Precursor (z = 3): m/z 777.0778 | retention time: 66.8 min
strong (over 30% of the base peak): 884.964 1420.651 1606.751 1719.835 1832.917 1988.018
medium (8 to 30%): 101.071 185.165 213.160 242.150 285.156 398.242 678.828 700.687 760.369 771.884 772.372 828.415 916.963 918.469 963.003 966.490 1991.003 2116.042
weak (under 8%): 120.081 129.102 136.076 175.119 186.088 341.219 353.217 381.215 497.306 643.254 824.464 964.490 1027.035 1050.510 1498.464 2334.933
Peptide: VIQGVLLSVPEATEDVNSM[Oxidation]RR
Posterior probability: 90%
Modified residues: oxidation on M19
Chemical formula: C98H169N29O34S
Calculated monoisotopic mass: 2328.2107 Da
Precursor error: +0.4 ppm
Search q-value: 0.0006
Peak assignments:
  1606.75 y_14
  1832.92 y_16
  1719.84 y_15
  1420.65 y_12
  884.96 y_16-CH4SO 2+
  185.17 a_2
  916.96 y_16 2+
  285.16 int(QGV)
  760.37 y_13 2+
  398.24 b_4
  213.16 b_2
  242.15 int(IQ)
  101.07 imm(Q)
  966.49 y_17 2+
  186.09 int(QG)
  175.12 y_1
  341.22 b_3
  497.31 b_5
  643.25 int(PEATED)
  381.22 b_4-NH3

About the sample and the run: Sample origin: Drosophila melanogaster. Sample conditions: strain: w1118; material: sperm from seminal vesicles; time: 7 days old; medium: cornmeal medium. The proteins were cleaved with trypsin. The data come from Q Exactive.